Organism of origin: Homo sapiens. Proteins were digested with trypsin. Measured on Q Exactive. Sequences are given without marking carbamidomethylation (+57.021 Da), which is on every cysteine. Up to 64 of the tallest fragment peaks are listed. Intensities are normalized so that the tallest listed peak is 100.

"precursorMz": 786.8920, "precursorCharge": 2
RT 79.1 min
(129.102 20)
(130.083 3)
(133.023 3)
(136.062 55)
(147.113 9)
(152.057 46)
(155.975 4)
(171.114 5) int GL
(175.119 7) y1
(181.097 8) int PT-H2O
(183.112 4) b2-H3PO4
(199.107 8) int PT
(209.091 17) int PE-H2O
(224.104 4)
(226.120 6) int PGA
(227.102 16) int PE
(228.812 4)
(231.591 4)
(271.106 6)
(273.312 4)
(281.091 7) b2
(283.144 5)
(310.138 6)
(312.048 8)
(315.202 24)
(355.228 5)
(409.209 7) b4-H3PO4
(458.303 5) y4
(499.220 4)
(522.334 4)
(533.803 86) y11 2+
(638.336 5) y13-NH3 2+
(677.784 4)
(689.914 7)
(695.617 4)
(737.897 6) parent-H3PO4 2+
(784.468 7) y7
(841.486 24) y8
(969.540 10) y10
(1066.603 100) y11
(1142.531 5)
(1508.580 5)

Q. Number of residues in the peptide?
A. The peptide is 15 residues long.

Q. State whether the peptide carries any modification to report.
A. Yes. Modification entry: phosphorylation on T2.

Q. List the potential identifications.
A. VT[Phospho]PEPGAGPTQGLLR 99%

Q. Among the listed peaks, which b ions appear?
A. b2.